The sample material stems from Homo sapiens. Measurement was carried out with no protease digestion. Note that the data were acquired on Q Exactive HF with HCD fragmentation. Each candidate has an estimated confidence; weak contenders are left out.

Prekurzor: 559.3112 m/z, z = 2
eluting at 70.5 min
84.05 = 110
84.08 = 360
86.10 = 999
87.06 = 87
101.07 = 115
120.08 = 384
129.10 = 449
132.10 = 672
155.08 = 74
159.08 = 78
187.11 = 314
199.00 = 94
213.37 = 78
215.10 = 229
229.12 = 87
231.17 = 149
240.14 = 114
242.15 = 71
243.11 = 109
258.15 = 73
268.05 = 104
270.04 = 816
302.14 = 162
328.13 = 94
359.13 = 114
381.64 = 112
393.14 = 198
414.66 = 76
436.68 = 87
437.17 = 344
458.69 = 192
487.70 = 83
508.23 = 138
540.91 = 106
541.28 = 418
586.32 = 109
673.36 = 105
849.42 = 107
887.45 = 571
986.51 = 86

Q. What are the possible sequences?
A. KESLQSVDVL
P(correct): 0.99
Other candidates: -

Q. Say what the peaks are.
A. 86.10 Imm-L/I; 132.10 y1; 887.45 b8; 84.08 Imm-K-NH3; 302.14 internal-SVD; 231.17 y2; 101.07 Imm-Q; 240.14 b2-H2O; 84.05 Imm-E-H2O; 586.32 b5; 673.36 b6; 986.51 b9; 258.15 b2

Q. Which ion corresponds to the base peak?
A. What appears at m/z 86.10 is Imm-L/I, namely the immonium ion of leucine or isoleucine.

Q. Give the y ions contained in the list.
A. y1 and y2.